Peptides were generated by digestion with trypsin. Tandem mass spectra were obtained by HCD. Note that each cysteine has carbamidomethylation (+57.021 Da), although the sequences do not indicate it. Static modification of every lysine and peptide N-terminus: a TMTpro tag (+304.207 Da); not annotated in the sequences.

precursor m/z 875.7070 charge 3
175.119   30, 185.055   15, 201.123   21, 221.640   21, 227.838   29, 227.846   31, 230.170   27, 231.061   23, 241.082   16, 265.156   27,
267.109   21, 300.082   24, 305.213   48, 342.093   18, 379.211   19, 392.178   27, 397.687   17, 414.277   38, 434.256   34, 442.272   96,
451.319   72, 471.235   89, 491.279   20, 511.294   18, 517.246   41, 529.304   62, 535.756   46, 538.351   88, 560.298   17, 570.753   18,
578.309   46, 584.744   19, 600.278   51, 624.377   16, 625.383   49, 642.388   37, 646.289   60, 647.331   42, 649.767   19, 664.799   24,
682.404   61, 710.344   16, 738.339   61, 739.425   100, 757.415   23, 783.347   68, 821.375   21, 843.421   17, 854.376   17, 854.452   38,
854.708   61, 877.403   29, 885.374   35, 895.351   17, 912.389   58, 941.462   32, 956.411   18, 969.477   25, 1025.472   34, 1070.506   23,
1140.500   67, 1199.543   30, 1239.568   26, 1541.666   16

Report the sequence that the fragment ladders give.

The 3+ precursor at m/z 875.7070 corresponds to a neutral mass of 2624.099 Da.

y-ion series, C-terminus onward, starting at 19.018 (water plus a proton):
y1 175.119: +156.101 = R
y ion 517.246: +342.127 = unidentified residues
y ion 646.289: +129.043 = E
y ion 783.347: +137.058 = H
y ion 912.389: +129.042 = E
y ion 1025.472: +113.083 = L/I
y ion 1140.500: +115.028 = D
y ion 1239.568: +99.068 = V
Last y ion to MH+: 1385.54 = unidentified residues

b ladder, starting at 1.007 for a proton, read from the N-terminus:
b1 434.256: +433.249 = E with the terminal +304.21
b2 491.279: +57.023 = G
b3 578.309: +87.030 = S
b4 738.339: +160.030 = C(+57.02)
b5 885.374: +147.035 = M(+15.99)
b6 956.411: +71.037 = A

Across the two ladders, b 956.411 to the complement of y 1239.568: 430.13 = unidentified residues

That gives EGSCM(ox)A<gap 430.13>VDLEHE<gap 342.127>R; these steps do not settle the rest. Each L may be isoleucine.

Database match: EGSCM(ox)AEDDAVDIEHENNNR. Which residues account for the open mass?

EDDA weighs 430.134, for the gap of 430.13.
NNN weighs 342.129, for the gap of 342.127.
Total: 2624.104 Da calculated, 2624.099 Da from the precursor.

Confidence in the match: 0.99
Peak assignments: y1 = 175.119, cleaved tag = 305.213, y6²⁺ = 392.178, b1 = 434.256, b2 = 491.279, y4 = 517.246, b3-H2O = 560.298, y9²⁺ = 570.753, b3 = 578.309, y5 = 646.289, a4 = 710.344, b4 = 738.339, y6 = 783.347, b5-CH4SO = 821.375, precursor-CH4SO³⁺ = 854.376, b5 = 885.374, y7 = 912.389, b6 = 956.411, y8 = 1025.472, y9 = 1140.500, y10 = 1239.568